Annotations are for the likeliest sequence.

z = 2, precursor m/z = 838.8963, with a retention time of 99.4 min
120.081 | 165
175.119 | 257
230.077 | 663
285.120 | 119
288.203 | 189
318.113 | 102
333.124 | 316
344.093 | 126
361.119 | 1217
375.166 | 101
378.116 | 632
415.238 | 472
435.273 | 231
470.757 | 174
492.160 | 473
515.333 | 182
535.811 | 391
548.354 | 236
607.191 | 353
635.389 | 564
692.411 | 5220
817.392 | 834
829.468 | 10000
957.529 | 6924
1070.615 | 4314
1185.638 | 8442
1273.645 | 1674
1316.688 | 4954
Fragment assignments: F immonium at 120.081, y1 at 175.119, b2 at 230.077, y2 at 288.203, a3 at 333.124, b3 at 361.119, int(MMD) at 378.116, y7(2+) at 415.238, y3 at 435.273, y8-NH3(2+) at 470.757, b4 at 492.160, y9(2+) at 535.811, y4 at 548.354, b5 at 607.191, y5 at 635.389, y6 at 692.411, y7 at 829.468, y8 at 957.529, y9 at 1070.615, y10 at 1185.638, y11 at 1316.688
Rank 1: [Carbamyl]-GEMMDLQHGSLFLR
Chance of being right: 0.85
Other contenders: none
Explained intensity: 94% | Bond coverage: 12 of 13 | Protein match: L-lactate dehydrogenase A chain (LDHA, P00338) | Residues: 60-73 | Organism: Homo sapiens | Residues the ladder does not order: G1-E2

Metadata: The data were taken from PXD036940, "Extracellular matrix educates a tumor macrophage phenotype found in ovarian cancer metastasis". The sample was obtained from Homo sapiens. Recorded for this sample: clinical group: ovarian cancer metastasis; extract: ECM enrichment, urea solubilization, trypsin digest. Protease used: trypsin. Data acquired on Q Exactive.